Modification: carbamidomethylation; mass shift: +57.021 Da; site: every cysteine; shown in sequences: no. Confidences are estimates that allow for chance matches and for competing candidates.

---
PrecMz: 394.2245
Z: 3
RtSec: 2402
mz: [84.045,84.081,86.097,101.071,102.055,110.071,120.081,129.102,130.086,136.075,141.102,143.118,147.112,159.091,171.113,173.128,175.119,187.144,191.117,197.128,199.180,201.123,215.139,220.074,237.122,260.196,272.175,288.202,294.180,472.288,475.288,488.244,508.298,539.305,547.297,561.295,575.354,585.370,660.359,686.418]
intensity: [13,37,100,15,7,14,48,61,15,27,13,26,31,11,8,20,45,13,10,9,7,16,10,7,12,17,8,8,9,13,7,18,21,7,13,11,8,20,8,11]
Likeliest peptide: GLQFVQPVHR
Confidence: 55%
Neutral mass: 1179.652 Da
Peak labels: 175.119: y1, 508.298: y4, 171.113: b2, 143.118: a2, 84.045: Imm-Q-NH3, 86.097: Imm-L/I, 101.071: Imm-Q, 110.071: Imm-H, 120.081: Imm-F

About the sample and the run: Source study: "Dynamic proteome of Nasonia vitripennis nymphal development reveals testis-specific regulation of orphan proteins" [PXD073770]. The specimen is from Nasonia vitripennis. enzyme=trypsin. MS used: Q Exactive HF.